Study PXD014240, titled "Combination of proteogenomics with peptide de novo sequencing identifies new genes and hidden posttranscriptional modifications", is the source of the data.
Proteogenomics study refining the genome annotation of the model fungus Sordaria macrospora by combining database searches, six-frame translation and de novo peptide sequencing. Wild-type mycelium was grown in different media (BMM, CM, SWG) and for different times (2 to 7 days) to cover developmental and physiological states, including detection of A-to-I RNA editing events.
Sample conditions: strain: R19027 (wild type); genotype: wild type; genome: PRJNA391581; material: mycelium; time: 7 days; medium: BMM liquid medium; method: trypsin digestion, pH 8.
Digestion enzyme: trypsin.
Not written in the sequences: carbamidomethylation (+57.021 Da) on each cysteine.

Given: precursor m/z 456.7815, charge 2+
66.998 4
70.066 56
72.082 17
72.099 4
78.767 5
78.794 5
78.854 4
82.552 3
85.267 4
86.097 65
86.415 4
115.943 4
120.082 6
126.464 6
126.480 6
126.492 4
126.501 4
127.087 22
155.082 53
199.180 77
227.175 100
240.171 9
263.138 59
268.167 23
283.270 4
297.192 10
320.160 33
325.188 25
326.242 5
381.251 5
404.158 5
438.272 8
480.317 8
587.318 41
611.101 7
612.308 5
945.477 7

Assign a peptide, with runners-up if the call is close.
LLVPGIGPF (confidence 98%)

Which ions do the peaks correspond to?
70.066 = Imm-P, 72.082 = Imm-V, 86.097 = Imm-L/I, 120.082 = Imm-F, 127.087 = internal PG-CO, 155.082 = internal PG, 199.180 = a2, 227.175 = b2, 263.138 = y2, 268.167 = internal PGI, 320.160 = y3, 325.188 = internal PGIG, 326.242 = b3, 480.317 = b5, 587.318 = y6